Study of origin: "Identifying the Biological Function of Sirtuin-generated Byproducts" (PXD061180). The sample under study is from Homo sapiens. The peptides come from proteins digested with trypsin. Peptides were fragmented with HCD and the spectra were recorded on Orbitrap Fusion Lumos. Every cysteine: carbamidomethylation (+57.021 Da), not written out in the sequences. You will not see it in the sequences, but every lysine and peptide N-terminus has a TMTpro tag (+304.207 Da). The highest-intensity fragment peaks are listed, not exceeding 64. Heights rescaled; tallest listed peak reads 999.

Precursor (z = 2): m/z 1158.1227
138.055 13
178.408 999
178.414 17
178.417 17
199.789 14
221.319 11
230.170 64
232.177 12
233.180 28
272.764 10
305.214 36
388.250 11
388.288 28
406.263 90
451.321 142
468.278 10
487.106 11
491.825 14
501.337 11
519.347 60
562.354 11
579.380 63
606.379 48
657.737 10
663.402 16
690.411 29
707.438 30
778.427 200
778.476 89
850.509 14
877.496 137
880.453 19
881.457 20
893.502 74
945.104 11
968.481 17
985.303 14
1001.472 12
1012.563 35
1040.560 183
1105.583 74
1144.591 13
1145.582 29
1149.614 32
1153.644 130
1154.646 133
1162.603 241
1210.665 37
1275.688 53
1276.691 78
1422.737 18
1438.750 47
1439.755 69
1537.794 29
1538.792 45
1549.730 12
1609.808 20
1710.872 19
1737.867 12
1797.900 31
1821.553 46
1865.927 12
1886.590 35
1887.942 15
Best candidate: TISGDVYIGPDDAQQK (99%)
Modified residues: only the fixed ones
Chemical formula: C89[13C]14H165N21[15N]4O34
Monoisotopic mass: 2314.2302 Da
Error: +0.3 ppm
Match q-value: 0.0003
From protein: Pirin (PIR, O00625)
Termini: one end was not made by the enzyme
Stretches of unproven order: P10-D11
Explained peaks: 305.21: whole tag, 406.26: b1, 451.32: y1, 501.34: b2-H2O, 519.35: b2, 562.35: y2-NH3, 579.38: y2, 606.38: b3, 663.40: b4, 690.41: y3-NH3, 707.44: y3, 778.43: b5, 778.48: y4, 877.50: b6, 893.50: y5, 1012.56: a7, 1040.56: b7, 1105.58: y7, 1144.59: y8-H2O, 1145.58: y8-NH3, 1149.61: prec-NH3 2+, 1153.64: b8, 1154.65: b8 isotope, 1162.60: y8, 1210.67: b9, 1275.69: y9, 1276.69: y9 isotope, 1422.74: b11, 1438.75: y10, 1439.76: y10 isotope